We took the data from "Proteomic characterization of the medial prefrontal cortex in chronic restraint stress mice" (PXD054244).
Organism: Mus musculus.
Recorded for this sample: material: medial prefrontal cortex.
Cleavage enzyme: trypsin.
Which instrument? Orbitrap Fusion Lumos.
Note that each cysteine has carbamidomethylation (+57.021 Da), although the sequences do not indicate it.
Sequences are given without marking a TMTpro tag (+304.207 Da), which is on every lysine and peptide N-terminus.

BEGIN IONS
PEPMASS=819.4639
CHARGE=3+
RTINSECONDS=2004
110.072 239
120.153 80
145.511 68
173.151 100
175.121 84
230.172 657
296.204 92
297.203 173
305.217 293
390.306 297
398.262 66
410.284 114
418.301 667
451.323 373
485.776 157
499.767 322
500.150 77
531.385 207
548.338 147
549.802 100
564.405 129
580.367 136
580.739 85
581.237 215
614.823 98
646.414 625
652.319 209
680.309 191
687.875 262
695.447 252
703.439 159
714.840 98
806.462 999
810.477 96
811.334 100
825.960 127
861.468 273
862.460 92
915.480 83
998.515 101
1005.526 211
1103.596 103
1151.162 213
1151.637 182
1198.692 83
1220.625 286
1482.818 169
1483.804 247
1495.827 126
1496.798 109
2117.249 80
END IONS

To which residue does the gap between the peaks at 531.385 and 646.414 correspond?
The gap amounts to 115.029; the matching residue is aspartate (D) at residue mass 115.027.

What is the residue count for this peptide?
14 residues.

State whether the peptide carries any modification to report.
No, none.

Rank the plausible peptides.
1. LLDGPSTDKDPEEK | 99%

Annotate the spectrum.
451.323 (y1), 580.367 (y2), 806.462 (y4), 418.301 (b1), 531.385 (b2), 646.414 (b3), 703.439 (b4), 1103.596 (b8), 390.306 (a1), 305.217 (whole tag)